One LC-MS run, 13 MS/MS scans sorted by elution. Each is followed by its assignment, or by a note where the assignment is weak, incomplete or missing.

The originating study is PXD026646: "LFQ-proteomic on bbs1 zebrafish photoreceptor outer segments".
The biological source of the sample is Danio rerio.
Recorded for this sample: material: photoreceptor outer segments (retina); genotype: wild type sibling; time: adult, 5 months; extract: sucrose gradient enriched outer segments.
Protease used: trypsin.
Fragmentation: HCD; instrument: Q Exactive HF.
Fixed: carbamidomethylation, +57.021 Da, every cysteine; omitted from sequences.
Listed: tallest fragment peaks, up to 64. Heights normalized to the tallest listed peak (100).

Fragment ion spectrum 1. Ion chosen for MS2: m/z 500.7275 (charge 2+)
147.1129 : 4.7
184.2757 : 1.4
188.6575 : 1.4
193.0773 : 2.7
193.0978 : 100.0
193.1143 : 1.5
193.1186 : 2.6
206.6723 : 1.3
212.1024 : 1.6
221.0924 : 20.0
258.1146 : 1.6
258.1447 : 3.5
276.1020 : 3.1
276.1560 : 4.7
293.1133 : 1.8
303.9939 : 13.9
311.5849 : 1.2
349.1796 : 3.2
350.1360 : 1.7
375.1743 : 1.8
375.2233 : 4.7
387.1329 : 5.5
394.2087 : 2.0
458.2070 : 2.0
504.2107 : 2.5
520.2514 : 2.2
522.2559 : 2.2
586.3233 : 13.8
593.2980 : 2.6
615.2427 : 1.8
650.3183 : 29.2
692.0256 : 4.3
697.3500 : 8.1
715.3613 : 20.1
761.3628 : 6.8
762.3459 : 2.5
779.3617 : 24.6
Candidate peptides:
1. GYEGAM[Oxidation]VEK selected as M+1 | 99%
Organism: Danio rerio
Peak identities: 193.10 a2; 650.32 y6; 779.36 y7; 715.36 y7-CH4SO; 221.09 b2; 586.32 y6-CH4SO; 276.16 y2; 375.22 y3; 147.11 y1; 258.14 y2-H2O; 276.10 internal GAM[Oxidation]; 593.30 y5; 522.26 y4; 293.11 internal YE; 350.14 b3

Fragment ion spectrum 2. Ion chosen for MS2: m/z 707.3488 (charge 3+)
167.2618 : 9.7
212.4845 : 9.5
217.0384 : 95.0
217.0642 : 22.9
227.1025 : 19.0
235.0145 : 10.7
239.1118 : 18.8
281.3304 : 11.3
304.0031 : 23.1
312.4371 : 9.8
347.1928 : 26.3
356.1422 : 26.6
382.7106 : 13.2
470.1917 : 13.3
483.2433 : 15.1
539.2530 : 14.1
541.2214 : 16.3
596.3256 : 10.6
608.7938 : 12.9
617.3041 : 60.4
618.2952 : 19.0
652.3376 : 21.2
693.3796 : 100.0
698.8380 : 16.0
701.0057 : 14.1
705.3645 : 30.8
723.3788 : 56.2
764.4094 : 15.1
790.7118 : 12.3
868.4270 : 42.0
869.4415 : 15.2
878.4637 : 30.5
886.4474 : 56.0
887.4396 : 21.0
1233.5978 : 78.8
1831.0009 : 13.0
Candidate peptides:
1. HTAAGTLAYPEENAPIGHNR selected as M+1 | 99%
Organism: Danio rerio
Peak identities: 693.38 y6; 1233.60 y11; 617.30 y11++; 723.38 b8; 886.45 b9; 868.43 b9-H2O; 705.36 b8-H2O; 878.46 y8; 347.19 y6++; 652.34 b7; 227.10 internal PE; 239.11 b2; 541.22 internal PEENA; 698.84 y12++; 483.24 y4; 764.41 y7; 539.25 b6; 701.01 prec-H2O+++; 470.19 internal PEEN; 382.71 y7++; 608.79 y11-NH3++; 596.33 y5

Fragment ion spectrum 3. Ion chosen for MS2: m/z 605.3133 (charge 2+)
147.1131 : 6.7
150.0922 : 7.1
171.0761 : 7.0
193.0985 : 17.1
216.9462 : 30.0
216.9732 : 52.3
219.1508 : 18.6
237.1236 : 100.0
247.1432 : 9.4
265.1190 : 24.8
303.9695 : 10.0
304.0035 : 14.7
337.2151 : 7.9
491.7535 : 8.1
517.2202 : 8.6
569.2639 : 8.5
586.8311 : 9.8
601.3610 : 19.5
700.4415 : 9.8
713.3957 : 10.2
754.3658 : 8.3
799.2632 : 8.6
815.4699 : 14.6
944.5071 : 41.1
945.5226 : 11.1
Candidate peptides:
1. TYEDVLNNIK selected as M+1 | 99%
Organism: Danio rerio
Peak identities: 237.12 a2; 944.51 y8; 265.12 b2; 601.36 y5; 815.47 y7; 700.44 y6; 147.11 y1

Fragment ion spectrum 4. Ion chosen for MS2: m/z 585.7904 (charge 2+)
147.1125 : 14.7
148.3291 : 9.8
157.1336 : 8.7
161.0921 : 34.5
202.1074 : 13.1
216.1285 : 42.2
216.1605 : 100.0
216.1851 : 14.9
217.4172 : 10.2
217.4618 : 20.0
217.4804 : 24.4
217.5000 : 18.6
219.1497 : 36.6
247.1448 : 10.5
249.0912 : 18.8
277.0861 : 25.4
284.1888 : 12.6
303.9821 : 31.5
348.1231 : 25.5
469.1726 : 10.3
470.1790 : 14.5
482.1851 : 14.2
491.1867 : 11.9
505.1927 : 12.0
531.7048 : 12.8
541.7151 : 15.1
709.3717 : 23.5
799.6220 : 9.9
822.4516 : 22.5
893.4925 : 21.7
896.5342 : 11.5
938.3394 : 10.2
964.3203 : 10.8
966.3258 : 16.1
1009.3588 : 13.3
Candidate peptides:
1. M[Oxidation]EALGQFVMK selected as M+1 | 75%
Peak identities: 348.12 b3; 277.09 b2; 709.37 y6; 822.45 y7; 893.49 y8; 249.09 a2; 147.11 y1

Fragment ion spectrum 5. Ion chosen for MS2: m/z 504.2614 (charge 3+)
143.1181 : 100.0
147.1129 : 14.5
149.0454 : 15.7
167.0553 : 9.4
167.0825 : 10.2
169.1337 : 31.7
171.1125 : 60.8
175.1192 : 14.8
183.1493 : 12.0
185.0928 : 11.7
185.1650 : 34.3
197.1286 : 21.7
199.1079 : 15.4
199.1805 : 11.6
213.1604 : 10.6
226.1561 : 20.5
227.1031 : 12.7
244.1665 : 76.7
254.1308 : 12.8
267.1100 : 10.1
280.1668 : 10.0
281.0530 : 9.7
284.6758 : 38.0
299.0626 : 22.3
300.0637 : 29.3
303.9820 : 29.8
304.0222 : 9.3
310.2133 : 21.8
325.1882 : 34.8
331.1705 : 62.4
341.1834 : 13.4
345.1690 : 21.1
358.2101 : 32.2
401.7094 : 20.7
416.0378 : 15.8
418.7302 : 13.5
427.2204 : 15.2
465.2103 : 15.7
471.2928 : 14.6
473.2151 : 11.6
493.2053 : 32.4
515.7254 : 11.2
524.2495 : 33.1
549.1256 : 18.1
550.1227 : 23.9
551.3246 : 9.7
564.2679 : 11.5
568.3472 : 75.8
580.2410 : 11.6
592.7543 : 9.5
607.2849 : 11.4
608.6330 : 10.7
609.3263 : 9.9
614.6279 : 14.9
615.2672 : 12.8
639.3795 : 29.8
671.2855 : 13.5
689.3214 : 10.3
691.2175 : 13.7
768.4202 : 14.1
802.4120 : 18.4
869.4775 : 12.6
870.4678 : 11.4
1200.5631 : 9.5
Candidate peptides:
1. VLPSLEVTM[Oxidation]GYER selected as M+1 | 55%
Peak identities: 185.17 a2; 524.25 y4; 639.38 b6; 310.21 b3; 175.12 y1; 671.29 y5; 607.28 y5-CH4SO; 213.16 b2; 1200.56 y10

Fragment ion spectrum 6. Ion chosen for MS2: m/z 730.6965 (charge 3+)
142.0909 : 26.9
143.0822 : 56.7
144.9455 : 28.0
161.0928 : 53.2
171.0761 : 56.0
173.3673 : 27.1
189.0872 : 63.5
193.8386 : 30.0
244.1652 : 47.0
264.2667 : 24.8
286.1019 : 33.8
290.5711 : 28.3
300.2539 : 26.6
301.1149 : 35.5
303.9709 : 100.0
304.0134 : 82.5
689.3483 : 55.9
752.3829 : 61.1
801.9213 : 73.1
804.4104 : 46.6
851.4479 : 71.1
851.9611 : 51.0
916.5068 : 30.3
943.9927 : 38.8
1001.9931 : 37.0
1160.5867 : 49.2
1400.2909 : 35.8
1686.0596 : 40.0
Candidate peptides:
1. STDGQVVTELNEITTN[Deamidated]DKPK | 70%
2. STDGQVVTELN[Deamidated]EITTNDKPK | 15%
Same sequence; the site is what is uncertain.
Organism: Danio rerio
Peak identities (best match): 801.92 y14++; 851.45 y15++; 189.09 b2; 752.38 y13++; 171.08 b2-H2O; 161.09 a2; 1160.59 y10; 244.17 y2; 804.41 y7; 943.99 y17++; 301.11 internal DGQ; 286.10 b3-H2O

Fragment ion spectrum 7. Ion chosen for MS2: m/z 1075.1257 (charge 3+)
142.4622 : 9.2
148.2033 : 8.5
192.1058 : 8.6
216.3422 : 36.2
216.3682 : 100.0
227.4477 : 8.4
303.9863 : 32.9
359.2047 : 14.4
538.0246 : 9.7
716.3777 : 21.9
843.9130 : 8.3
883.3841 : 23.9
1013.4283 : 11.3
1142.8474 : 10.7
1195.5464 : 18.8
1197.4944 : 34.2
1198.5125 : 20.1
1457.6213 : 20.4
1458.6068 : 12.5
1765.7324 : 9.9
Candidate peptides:
1. YNMRPEDYQPYPDDGWGSGDYPM[Oxidation]LPSR selected as M+1 | 60%
Peak identities: 1197.49 b9; 883.38 y16++; 716.38 y6; 1457.62 b11; 1195.55 y11; 359.20 y3; 1013.43 y18++; 1765.73 y16

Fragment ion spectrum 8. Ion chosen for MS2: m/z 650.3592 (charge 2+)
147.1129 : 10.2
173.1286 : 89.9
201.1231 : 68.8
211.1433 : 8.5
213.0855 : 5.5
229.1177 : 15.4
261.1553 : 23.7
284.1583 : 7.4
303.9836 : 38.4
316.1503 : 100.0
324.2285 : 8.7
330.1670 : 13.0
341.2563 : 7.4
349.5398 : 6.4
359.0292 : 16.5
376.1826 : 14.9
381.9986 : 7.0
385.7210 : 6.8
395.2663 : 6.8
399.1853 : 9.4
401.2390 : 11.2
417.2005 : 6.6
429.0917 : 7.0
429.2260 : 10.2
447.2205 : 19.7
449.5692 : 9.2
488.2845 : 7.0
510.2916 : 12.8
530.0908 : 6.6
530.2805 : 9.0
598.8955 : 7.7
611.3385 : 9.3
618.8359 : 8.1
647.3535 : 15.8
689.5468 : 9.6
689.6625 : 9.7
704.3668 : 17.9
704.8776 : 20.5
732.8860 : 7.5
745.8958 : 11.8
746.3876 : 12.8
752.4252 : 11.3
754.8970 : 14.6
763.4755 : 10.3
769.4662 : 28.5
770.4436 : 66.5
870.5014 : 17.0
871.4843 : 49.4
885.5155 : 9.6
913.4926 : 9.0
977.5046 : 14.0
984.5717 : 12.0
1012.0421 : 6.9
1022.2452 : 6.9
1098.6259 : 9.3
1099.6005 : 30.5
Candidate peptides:
1. SLDITPLLAN[Deamidated]NK | 90%
2. SLDITPLLANN[Deamidated]K | 5%
Same sequence; the site is what is uncertain.
Organism: Danio rerio
Peak identities (best match): 316.15 b3; 173.13 a2; 201.12 b2; 770.44 y7; 871.48 y8; 1099.60 y10; 261.16 y2; 447.22 y4; 229.12 internal LD; 376.18 y3; 330.17 internal DIT; 510.29 internal PLLAN[Deamidated]; 984.57 y9; 147.11 y1; 530.28 b5; 324.23 internal PLL; 211.14 internal PL; 395.27 internal PLLA; 385.72 y7++

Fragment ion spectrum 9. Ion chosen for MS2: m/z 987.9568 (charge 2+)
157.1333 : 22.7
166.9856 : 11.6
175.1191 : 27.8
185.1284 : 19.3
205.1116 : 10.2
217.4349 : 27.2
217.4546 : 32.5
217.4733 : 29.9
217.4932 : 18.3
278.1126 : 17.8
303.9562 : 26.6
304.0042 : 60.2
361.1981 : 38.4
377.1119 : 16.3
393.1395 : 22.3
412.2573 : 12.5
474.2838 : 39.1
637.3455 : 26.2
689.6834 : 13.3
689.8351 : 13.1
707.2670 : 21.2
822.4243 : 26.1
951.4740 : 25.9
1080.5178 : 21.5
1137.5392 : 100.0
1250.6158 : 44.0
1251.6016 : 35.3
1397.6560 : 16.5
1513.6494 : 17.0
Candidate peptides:
1. ALYNDM[Oxidation]LGEENAYLWR selected as M+1 | 98%
Organism: Danio rerio
Peak identities: 1137.54 y9; 1250.62 y10; 474.28 y3; 361.20 y2; 175.12 y1; 637.35 y4; 822.42 y6; 951.47 y7; 157.13 a2; 393.14 internal YND; 1080.52 y8; 707.27 b6-NH3; 185.13 b2; 278.11 internal YN; 1397.66 y11; 377.11 internal NDM[Oxidation]

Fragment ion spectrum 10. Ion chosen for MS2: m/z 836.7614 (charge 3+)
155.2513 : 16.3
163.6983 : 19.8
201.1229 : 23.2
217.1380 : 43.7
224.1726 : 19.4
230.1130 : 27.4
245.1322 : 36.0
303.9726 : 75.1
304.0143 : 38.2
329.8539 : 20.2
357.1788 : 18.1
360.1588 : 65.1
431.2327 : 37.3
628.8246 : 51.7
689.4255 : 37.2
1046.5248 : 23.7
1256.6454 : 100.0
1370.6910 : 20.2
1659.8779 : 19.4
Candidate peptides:
1. MLDVYTQISSIPIGYNHPALM[Oxidation]K selected as M+1 | 60%
Peak identities: 1256.65 y11; 360.16 b3; 628.82 y11++; 217.14 a2; 245.13 b2; 230.11 internal TQ; 201.12 internal IS

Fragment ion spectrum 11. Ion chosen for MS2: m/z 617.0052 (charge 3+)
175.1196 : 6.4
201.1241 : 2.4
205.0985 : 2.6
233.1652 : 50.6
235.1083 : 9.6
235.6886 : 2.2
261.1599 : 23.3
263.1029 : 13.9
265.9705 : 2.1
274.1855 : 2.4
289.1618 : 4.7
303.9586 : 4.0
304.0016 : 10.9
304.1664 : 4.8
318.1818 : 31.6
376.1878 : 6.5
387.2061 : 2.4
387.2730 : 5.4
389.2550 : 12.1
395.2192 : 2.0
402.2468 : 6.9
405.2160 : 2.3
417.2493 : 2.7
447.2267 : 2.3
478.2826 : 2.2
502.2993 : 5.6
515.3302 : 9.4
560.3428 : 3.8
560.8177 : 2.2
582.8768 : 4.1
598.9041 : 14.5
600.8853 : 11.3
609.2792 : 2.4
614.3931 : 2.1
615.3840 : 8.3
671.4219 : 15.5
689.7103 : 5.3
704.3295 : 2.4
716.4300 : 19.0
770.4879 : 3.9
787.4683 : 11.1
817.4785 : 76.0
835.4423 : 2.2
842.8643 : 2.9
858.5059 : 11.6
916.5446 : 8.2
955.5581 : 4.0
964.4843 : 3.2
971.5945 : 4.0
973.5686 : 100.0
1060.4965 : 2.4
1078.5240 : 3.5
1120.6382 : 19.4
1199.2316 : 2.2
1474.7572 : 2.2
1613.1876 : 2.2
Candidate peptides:
1. EQVLHDLENVGVILGGR selected as M+1 | 90%
Organism: Danio rerio
Peak identities: 671.42 y7; 515.33 y5; 402.25 y4; 175.12 y1; 304.17 b5++; 289.16 y3; 770.49 y8; 1078.52 b9; 964.48 b8; 704.33 b6-H2O; 1060.50 b9-H2O; 835.44 b7; 614.39 y6

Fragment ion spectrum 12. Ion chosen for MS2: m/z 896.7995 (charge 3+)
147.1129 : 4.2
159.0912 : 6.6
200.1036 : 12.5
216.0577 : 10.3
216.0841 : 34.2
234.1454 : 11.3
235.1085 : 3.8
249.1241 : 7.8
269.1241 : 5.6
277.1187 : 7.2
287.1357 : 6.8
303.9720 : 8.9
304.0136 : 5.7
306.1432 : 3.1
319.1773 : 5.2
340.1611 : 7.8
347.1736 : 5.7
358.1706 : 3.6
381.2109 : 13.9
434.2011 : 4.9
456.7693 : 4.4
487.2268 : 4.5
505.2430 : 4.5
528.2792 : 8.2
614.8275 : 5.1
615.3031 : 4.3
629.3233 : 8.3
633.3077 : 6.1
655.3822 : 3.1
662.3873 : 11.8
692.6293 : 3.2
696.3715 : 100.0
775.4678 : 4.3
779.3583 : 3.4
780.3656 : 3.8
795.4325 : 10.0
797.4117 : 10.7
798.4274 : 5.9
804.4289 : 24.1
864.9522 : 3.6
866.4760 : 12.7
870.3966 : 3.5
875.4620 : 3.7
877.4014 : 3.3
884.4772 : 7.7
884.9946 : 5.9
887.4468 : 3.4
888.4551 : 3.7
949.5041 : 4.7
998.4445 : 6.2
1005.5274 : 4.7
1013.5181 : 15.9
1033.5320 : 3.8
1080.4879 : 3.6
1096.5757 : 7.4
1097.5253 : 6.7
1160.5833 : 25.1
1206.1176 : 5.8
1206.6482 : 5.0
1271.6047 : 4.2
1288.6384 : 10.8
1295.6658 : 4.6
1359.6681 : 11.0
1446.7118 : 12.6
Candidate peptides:
1. FEPSAQM[Oxidation]ITVEEGQVLHIPITGFK selected as M+1 | 75%
Peak identities: 1160.58 b21-NH3++; 804.43 y22+++; 1013.52 b18++; 662.39 y6; 249.12 a2; 884.48 y16++; 277.12 b2; 1206.12 y22++; 1005.53 y18-H2O++; 456.77 y8++; 775.47 y7; 147.11 y1; 655.38 y12++

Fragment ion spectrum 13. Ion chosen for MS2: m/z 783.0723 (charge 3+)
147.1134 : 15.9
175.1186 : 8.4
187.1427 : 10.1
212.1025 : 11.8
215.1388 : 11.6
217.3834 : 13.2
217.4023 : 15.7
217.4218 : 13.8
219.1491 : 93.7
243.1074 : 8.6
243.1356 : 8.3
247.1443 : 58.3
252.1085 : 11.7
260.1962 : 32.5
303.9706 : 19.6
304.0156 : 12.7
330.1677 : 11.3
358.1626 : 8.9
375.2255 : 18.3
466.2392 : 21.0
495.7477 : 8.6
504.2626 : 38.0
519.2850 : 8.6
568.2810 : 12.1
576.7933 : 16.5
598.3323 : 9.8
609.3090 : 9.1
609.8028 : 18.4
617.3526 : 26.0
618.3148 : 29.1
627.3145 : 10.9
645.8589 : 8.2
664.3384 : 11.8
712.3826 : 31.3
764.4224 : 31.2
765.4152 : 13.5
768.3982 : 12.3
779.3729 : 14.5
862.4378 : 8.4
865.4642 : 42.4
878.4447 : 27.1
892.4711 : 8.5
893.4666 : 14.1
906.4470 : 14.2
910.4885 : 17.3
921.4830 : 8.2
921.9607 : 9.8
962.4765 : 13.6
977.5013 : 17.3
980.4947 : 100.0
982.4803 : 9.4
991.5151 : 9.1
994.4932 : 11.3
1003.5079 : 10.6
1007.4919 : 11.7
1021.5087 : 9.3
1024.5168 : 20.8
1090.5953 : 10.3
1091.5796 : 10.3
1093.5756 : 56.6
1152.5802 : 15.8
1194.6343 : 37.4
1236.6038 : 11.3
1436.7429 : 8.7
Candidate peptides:
1. FVITHNPTNQTLDTFIEDLK selected as M+1 | 99%
Organism: Danio rerio
Peak identities: 980.49 y8; 219.15 a2; 247.14 b2; 1093.58 y9; 865.46 y7; 504.26 y4; 1194.63 y10; 260.20 y2; 712.38 b6; 764.42 y6; 618.31 b11-H2O++; 617.35 y5; 466.24 internal ITHN; 1024.52 b9; 375.23 y3; 977.50 b17-H2O++; 910.49 b8; 576.79 b10++; 147.11 y1; 1152.58 b10; 893.47 b8-NH3; 962.48 y8-H2O; 568.28 b10-NH3++; 212.10 internal NP; 252.11 internal HN; 1007.49 b9-NH3; 215.14 internal IT; 330.17 internal TLD; 1236.60 b11-NH3; 627.31 b11++; 187.14 internal IT-CO; 921.96 b16++; 598.33 b5; 358.16 internal IED; 1436.74 y12; 243.11 internal NQ; 892.47 b8-H2O; 243.14 internal IE